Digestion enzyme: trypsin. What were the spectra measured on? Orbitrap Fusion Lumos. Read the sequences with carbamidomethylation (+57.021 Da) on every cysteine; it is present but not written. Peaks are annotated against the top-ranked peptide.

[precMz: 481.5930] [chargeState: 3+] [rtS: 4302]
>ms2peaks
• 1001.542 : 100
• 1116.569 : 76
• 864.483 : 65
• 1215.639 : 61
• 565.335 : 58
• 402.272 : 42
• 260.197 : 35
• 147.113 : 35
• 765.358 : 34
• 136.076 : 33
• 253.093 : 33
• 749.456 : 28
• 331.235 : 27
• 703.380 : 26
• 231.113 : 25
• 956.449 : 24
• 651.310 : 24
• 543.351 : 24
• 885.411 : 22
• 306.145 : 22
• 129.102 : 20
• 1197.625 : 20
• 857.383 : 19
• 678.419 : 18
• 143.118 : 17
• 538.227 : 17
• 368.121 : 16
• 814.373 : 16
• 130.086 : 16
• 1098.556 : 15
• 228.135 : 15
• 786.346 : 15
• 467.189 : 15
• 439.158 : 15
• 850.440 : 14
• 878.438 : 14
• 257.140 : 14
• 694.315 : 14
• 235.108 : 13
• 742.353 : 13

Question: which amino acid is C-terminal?
Lysine [K].

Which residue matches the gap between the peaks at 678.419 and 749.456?
The two peaks differ by 71.037; this matches alanine (A), residue mass 71.037.

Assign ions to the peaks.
{"y9": 1001.542, "y10": 1116.569, "y8": 864.483, "y11": 1215.639, "y5": 565.335, "y4": 402.272, "y2": 260.197, "y1": 147.113, "b8": 765.358, "immonium Y": 136.076, "int DH": 253.093, "y7": 749.456, "y3": 331.235, "int YAA": 306.145, "y1-H2O": 129.102, "y11-H2O": 1197.625, "y6": 678.419, "int DHD": 368.121, "y1-NH3": 130.086, "y10-H2O": 1098.556, "b3": 228.135, "int VDHD": 467.189, "int DHDA": 439.158, "a9": 850.440, "b9": 878.438, "b7": 694.315, "int YA": 235.108}

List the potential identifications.
GGLVDHDALYAALK, 99%

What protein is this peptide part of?
Glyoxylate reductase/hydroxypyruvate reductase (g.21840, A0A1B6G5C5, Cuerna arida), residues 109 to 122.